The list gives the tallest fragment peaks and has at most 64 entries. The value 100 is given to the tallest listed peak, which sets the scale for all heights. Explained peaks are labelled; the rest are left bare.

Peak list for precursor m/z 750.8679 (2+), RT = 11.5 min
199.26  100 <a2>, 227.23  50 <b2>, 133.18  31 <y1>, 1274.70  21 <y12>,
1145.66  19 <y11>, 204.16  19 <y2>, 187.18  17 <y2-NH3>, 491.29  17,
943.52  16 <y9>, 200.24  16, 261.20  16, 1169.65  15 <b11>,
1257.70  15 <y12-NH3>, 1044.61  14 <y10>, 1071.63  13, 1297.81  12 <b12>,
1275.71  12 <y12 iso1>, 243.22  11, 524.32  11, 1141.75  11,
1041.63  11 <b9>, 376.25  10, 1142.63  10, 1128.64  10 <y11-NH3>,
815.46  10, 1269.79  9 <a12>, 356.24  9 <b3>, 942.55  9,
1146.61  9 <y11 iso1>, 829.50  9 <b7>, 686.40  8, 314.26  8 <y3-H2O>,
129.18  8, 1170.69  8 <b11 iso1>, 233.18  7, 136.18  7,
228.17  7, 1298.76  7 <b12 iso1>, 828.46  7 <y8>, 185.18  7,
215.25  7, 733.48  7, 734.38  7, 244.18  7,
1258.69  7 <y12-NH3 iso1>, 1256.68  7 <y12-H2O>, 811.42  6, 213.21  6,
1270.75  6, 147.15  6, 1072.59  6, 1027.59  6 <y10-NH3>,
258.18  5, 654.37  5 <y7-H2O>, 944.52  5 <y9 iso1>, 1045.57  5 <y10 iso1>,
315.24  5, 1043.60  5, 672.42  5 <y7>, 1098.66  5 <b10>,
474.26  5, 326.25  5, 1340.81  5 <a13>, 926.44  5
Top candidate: LLETTDRPDGAQAN (0.99)
Modifications: none | Monoisotopic mass: 1499.7216 Da | Mass error: -0.2 ppm | Matched intensity: 64% | Measured neutral mass: 1499.721 Da | Order taken from the database: P8-D9

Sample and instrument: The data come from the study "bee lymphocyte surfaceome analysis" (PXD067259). Species of origin: Apis mellifera. Conditions of this sample: material: hemocytes; extract: cell-surface tryptic shaving peptides. enzyme=trypsin. Which instrument and fragmentation? Orbitrap Exploris 240 and HCD. Low-resolution MS/MS; allow 0.5 m/z on fragment masses.